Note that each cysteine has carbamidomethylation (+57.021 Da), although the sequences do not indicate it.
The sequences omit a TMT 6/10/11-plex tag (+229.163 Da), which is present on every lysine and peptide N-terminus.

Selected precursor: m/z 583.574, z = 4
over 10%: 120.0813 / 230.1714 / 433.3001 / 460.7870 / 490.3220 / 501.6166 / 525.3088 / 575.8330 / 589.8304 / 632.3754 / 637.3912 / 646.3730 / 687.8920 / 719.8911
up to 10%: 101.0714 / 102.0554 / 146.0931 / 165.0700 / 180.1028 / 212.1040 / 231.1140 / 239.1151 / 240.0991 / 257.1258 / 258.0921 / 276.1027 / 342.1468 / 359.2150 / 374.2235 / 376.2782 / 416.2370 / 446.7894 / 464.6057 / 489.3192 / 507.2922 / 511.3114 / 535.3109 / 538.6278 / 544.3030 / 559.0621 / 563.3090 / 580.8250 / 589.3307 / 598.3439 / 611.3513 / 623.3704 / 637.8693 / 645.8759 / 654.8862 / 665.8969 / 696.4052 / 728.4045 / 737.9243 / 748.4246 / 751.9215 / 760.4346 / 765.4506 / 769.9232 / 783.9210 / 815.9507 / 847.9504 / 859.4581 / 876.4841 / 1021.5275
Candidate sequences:
* EGFKEELM(+15.99)QQFGGK | secure, 99%
PTMs: oxidation on M8
Molecular formula: C96[13C]12H170N21[15N]3O30S
Calculated monoisotopic mass: 2330.2549 Da
Intensity explained: 72%
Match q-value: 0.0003
Protein match: Hemerythrin-like metal-binding protein (Dhaf_2262, B8FST2)
Position in protein: 99-112
Observed mass: 2330.267 Da
Labelled peaks:
ion	m/z
y1+	376.2782
y2+	433.3001
y3+	490.3220
y4+	637.3912
y5+	765.4506
b1+	359.2150
b2+	416.2370
b3+	563.3090
b4++	460.7870
b5++	525.3088
b6++	589.8304
b7++	646.3730
b8++	719.8911
b9++	783.9210
b10++	847.9504
y5-NH3+	748.4246
y6-NH3+	876.4841
b6-H2O++	580.8250
a3+	535.3109
internal QQ	257.1258
internal M(+15.99)Q	276.1027
Q immonium	101.0714
E immonium	102.0554
F immonium	120.0813
intact tag	230.1714

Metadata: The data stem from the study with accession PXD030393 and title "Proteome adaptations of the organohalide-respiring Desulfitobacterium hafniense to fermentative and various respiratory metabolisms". The sample was taken from Desulfitobacterium hafniense DCB-2. Experimental condition: strain: DCB-2; material: cells; extract: OFF-Gel peptide fraction; fraction: 03. enzyme=trypsin. The mass spectrometer used was Orbitrap Fusion Lumos, with HCD as the fragmentation method.